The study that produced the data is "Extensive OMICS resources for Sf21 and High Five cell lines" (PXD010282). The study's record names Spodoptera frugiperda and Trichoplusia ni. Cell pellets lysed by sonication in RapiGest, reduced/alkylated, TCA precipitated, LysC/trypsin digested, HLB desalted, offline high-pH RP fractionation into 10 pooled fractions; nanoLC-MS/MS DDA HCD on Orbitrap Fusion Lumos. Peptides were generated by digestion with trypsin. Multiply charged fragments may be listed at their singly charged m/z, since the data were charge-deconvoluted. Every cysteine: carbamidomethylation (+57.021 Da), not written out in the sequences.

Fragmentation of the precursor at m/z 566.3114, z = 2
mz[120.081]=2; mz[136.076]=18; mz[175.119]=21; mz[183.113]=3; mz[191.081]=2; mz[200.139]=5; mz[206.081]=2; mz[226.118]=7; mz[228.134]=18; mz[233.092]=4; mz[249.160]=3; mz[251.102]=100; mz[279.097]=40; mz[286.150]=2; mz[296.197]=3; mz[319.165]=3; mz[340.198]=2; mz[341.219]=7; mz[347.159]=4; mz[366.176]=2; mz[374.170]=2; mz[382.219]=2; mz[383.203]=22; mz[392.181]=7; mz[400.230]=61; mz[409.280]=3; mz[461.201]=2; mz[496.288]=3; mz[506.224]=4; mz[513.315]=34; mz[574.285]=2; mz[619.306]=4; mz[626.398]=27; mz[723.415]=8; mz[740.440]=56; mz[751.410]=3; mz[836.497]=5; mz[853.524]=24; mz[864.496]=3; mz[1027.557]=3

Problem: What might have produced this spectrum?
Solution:
1) DYLNLLPQR - 99%

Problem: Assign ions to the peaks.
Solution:
mz,ion
136.076,immonium Y
175.119,y1
200.139,internal LN-CO
226.118,internal PQ
228.134,internal LN
251.102,a2
279.097,b2
286.150,y2-NH3
341.219,internal LNL
374.170,b3-H2O
382.219,y3-H2O
383.203,y3-NH3
392.181,b3
400.230,y3
496.288,y4-NH3
506.224,b4
513.315,y4
619.306,b5
626.398,y5
723.415,y6-NH3
740.440,y6
836.497,y7-NH3
853.524,y7

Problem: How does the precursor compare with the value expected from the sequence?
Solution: The error is -0.1 ppm relative to the theoretical m/z of 566.3115.

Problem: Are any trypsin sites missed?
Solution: Count: 0.